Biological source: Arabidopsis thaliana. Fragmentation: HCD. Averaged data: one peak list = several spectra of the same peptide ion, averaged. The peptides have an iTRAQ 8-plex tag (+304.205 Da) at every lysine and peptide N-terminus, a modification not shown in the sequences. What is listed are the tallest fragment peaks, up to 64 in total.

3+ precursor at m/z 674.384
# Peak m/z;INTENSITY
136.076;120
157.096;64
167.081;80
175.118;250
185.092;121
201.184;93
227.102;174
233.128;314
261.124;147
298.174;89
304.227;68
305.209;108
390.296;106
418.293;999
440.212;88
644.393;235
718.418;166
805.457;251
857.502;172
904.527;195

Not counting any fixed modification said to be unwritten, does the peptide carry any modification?
No modification to report.

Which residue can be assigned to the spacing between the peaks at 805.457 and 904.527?
Gap: 99.070 | Match: valine (V) | Residue mass: 99.068

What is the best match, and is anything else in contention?
LPEVNPYVSPSLFVR
Conf.: almost certain, 99%

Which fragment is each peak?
{"136.08": "Y immonium", "157.10": "int SP-28", "167.08": "int SP-18", "175.12": "y1", "185.09": "int SP", "227.10": "int PE", "233.13": "int PY-28", "261.12": "int PY", "298.17": "int PSL", "305.21": "intact tag", "390.30": "a1", "418.29": "b1", "440.21": "int PEVN", "644.39": "b3", "718.42": "y6", "805.46": "y7", "857.50": "b5", "904.53": "y8"}

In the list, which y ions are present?
y1, y6, y7 and y8.

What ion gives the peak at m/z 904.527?
The annotation at m/z 904.527 is y8, which stands for the last 8 residues (VSPSLFVR), charge 1+.

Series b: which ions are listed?
b1, b3 and b5.